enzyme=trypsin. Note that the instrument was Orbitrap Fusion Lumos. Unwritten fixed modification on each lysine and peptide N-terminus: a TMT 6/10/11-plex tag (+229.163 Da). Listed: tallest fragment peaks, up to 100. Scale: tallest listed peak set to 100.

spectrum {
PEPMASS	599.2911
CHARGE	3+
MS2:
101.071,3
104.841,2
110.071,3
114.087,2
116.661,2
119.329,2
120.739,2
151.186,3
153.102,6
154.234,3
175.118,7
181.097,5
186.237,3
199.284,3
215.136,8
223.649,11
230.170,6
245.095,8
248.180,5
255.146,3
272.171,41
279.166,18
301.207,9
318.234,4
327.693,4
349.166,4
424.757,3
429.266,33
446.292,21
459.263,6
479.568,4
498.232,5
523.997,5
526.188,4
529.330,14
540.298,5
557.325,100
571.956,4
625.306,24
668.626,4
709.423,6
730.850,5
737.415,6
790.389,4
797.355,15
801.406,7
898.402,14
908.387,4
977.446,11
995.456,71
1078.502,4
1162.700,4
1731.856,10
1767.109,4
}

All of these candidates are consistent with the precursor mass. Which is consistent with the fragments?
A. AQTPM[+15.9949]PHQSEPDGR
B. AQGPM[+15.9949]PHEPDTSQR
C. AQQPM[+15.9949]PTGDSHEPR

Result: C, AQQPM[+15.9949]PTGDSHEPR.

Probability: 0.99
Fragment ions: imm Q (101.071); imm H (110.071); y1 (175.118); cleaved tag (230.170); internal PM[+15.9949] (245.095); y2-17 (255.146); y2 (272.171); b1 (301.207); b2 (429.266); y9^2+ (498.232); a3 (529.330); b3-17 (540.298); b3 (557.325); y5 (625.306); b5-64 (737.415); y7 (797.355); b5 (801.406); y8 (898.402); y9-18 (977.446); y9 (995.456)